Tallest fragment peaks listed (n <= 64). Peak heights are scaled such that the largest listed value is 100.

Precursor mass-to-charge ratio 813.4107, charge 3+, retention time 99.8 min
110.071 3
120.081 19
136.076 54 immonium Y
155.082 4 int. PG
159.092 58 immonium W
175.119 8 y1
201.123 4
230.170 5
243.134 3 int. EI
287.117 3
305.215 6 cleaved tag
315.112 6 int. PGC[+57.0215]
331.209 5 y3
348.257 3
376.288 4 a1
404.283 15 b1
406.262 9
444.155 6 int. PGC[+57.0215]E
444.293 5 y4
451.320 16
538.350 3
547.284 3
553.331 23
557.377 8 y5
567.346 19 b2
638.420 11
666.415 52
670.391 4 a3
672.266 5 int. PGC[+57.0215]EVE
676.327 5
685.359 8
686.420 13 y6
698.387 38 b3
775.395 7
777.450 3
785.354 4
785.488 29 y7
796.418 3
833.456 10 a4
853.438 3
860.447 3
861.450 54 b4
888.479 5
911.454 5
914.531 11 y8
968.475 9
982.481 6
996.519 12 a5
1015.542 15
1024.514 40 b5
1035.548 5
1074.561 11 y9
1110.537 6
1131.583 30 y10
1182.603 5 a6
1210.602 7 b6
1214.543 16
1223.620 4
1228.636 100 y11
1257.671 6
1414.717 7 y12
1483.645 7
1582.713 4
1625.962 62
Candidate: [+304.2071]-VYMYYWPGC[+57.0215]EVEILGVR
Est. probability: 99%
Alternatives: none found
Molecular formula: C108[13C]7H169N23[15N]2O29S2
Calculated mass: 2437.2135 Da
Error: -1.3 ppm
Cleavages seen: 15 of 16
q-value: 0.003
Protein: Glycerophosphocholine cholinephosphodiesterase ENPP6 (Enpp6, B0BND0)
Location: 134-150
Protein's organism: Rattus norvegicus
Precursor neutral mass: 2437.210 Da

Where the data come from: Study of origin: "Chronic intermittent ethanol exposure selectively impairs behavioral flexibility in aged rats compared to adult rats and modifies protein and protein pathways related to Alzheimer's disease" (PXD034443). Species: Rattus norvegicus. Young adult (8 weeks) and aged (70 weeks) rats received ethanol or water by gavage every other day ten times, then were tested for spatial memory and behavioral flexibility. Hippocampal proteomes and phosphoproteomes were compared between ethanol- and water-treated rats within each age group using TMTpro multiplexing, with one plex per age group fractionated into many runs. Conditions of this sample: material: hippocampus; time: young adult (8 weeks old at start); tmt mix: ethanol gavage and water gavage rats; fraction: 13. Enzyme: trypsin. Instrument for these spectra: Q Exactive HF.